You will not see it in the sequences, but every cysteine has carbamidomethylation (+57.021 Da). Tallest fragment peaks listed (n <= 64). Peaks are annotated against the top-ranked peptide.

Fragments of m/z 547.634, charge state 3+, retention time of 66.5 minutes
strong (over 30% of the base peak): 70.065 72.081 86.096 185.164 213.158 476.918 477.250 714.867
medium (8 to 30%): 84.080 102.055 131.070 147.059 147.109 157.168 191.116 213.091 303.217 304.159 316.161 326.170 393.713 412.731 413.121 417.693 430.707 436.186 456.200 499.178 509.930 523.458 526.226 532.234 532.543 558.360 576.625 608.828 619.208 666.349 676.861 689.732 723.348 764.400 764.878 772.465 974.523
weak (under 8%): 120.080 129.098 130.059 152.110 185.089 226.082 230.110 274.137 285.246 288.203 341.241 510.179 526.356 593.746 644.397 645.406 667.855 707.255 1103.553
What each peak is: {"y13++": 714.867, "imm. L/I": 86.096, "a2": 185.164, "imm. P": 70.065, "imm. V": 72.081, "b2": 213.158, "y11++": 608.828, "internal PDL": 326.170, "y14++": 764.400, "y9": 974.523, "imm. E": 102.055, "imm. K-NH3": 84.080, "y7": 772.465, "y2++": 152.110}
Best candidate: IVPDLEDSGALLDKR (very high)
Elemental formula: C71H121N19O25
Theoretical neutral mass: 1639.8781 Da
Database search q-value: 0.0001
Protein's organism: Haloferax mediterranei
Stretches of unproven order: P3-D4, L5-E6, D7-S8, G9-D13, K14-R15

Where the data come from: Sample origin: Haloferax mediterranei ATCC 33500. Sample details: strain: R-4 (ATCC 33500); material: membrane fraction (detergent micelles); genotype: wild type; treatment: anaerobic with 50 mM nitrate (denitrifying); time: 6 days anaerobic incubation; medium: 20% salt water with 0.5% yeast extract; extract: Triton X-100 solubilised membrane proteins; method: reversed-phase peptide LC, positive ESI QTOF, Auto MS/MS. The enzyme used for digestion was trypsin. Fragmentation mode: CID.